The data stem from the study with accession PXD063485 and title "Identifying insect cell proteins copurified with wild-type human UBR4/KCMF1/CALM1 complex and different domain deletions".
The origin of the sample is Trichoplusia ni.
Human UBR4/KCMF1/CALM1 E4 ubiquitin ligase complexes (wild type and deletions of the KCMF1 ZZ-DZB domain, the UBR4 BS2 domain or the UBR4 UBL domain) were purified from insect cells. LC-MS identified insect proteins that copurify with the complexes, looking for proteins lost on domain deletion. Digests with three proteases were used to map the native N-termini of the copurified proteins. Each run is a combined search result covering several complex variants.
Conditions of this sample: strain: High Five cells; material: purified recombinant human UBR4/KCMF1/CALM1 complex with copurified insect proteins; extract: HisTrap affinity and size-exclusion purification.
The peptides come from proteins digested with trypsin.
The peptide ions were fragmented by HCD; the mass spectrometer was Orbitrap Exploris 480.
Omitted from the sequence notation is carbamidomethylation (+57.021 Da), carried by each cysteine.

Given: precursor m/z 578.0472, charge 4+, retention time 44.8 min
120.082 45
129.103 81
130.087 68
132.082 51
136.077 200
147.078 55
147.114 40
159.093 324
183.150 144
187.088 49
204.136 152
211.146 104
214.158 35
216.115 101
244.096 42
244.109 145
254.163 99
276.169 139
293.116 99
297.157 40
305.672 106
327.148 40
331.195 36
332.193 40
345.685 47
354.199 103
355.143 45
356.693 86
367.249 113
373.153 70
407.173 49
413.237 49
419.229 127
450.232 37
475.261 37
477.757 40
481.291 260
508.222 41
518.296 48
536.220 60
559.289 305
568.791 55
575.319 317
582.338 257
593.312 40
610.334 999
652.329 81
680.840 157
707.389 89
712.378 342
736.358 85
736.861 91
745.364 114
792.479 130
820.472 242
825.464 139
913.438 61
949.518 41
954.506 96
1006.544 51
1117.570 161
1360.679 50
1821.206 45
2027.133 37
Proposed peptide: RPINEPLEGWYEIHGVSQGK
Conf.: 0.99
Mods: none
Chemical formula: C104H157N29O31
Precursor mass error: -0.1 ppm
Matched intensity: 90%
Cleavages seen: 18 of 19
Protein: Uncharacterized protein LOC113502037 (LOC113502037, A0A7E5WGF5)
Residues: 66-85
Taxon: Trichoplusia ni
What each peak is:
| m/z | ion |
|---|---|
| 610.33 | b5 |
| 712.38 | y7 |
| 159.09 | imm. W |
| 575.32 | y6 |
| 559.29 | y10++ |
| 481.29 | b4 |
| 582.34 | a5 |
| 820.47 | b7 |
| 136.08 | imm. Y |
| 1117.57 | y10 |
| 680.84 | y12++ |
| 204.14 | y2 |
| 244.11 | internal GW |
| 183.15 | internal PI-CO |
| 825.46 | y8 |
| 792.48 | a7 |
| 419.23 | y4 |
| 745.36 | y13++ |
| 367.25 | b3 |
| 305.67 | b5++ |
| 211.15 | internal PI |
| 354.20 | b6++ |
| 216.12 | internal GW-CO |
| 293.12 | internal YE |
| 254.16 | b2 |
| 954.51 | y9 |
| 736.86 | y13-H2O++ 13C |
| 707.39 | b6 |
| 356.69 | y7++ |
| 736.36 | y13-H2O++ |
| 652.33 | y11++ |
| 129.10 | y1-H2O |
| 373.15 | internal EGW |
| 130.09 | y1-NH3 |
| 536.22 | internal EGWY |
| 1006.54 | b9 |
| 1360.68 | y12 |
| 413.24 | y8++ |
| 407.17 | internal GWY |
| 518.30 | y5 |
| 345.69 | b6-NH3++ |
| 355.14 | internal EGW-H2O |
| 244.10 | internal NE |
| 949.52 | b8 |
| 332.19 | y3 |
| 593.31 | b5-NH3 |
| 297.16 | b5-NH3++ |
| 477.76 | y9++ |
| 147.11 | y1 |
| 475.26 | b8++ |